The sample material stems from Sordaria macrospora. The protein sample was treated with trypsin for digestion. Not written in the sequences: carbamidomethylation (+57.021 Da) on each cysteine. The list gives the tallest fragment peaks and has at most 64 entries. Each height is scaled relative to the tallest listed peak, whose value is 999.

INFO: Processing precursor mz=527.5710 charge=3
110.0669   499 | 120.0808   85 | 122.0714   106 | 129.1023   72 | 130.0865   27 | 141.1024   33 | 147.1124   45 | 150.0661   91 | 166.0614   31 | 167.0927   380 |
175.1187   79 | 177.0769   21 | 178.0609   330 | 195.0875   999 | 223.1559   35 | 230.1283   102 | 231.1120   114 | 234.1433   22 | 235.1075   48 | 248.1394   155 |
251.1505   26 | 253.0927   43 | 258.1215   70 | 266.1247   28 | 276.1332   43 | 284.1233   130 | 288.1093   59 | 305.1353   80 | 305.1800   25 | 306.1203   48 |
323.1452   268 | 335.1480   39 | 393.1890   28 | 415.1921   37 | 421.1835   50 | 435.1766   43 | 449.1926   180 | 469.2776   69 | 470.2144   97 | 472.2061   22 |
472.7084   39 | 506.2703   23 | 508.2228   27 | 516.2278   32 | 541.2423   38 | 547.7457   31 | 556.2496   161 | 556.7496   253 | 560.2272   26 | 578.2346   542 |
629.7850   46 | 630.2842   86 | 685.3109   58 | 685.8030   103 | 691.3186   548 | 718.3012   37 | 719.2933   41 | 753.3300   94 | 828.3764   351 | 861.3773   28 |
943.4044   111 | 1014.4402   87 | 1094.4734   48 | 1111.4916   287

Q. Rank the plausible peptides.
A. GHQFPADHLENCR (confidence 99%)

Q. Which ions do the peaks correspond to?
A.
120.0808  F immonium
167.0927  a2
175.1187  y1
177.0769  b2-18
195.0875  b2
223.1559  internal-HL-28
248.1394  internal-QF-28
251.1505  internal-HL
253.0927  internal-DH
266.1247  internal-HQ
276.1332  internal-QF
284.1233  internal-PAD
305.1353  b3-18
306.1203  b3-17
323.1452  b3
335.1480  y2
421.1835  internal-PADH
449.1926  y3
470.2144  b4
472.2061  y7^2+
556.2496  y9^2+
560.2272  y4-18
578.2346  y4
629.7850  y10^2+
691.3186  y5
753.3300  b7
828.3764  y6
943.4044  y7
1014.4402  y8
1094.4734  y9-17
1111.4916  y9

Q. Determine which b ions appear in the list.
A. b2, b3, b4 and b7.

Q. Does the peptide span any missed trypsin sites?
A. No.

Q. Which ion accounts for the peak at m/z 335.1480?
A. Assignment for m/z 335.1480: y2, i.e. the last 2 residues (CR), charge 1+.

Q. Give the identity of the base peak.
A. m/z 195.0875 represents b2, namely the first 2 residues (GH), charge 1+.